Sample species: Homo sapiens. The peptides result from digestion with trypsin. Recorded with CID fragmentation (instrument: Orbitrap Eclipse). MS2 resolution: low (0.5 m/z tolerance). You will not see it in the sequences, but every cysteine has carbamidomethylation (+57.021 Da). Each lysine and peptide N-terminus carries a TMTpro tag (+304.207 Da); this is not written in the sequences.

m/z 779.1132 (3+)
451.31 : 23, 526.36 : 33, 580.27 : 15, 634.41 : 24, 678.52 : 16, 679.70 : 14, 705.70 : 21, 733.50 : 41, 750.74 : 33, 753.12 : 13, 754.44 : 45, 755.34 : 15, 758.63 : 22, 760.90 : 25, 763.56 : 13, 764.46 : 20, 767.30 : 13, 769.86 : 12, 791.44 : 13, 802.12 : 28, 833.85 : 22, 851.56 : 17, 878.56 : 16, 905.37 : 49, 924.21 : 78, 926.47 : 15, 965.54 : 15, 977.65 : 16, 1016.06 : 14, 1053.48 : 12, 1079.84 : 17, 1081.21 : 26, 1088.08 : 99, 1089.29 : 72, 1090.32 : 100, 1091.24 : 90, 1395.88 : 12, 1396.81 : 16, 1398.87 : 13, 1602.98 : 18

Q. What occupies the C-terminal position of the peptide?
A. Arginine (R)

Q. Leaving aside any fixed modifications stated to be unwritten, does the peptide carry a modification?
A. No, nothing to report.

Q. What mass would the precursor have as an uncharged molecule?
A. 2334.318 Da, calculated as (m/z − 1.00728) × 3.

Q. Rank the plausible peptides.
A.
- TVEVPFKGDVEHTIR	0.99

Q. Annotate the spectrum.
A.
y(4) 526.36
b(3) 634.41
b(7)^2+ 705.70
b(4) 733.50
y(6) 754.44
y(6) 13C 755.34
b(9)^2+ 791.44
y(11)^2+ 802.12
y(12)^2+ 851.56
b(11)^2+ 905.37
y(8) 926.47
b(6) 977.65
b(13)-NH3^2+ or b(13)-H2O^2+ 1016.06
b(14)^2+ 1081.21
y(11) 1602.98

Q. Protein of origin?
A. GMP reductase 2 (GMPR2, Q9P2T1), residues 292 to 306.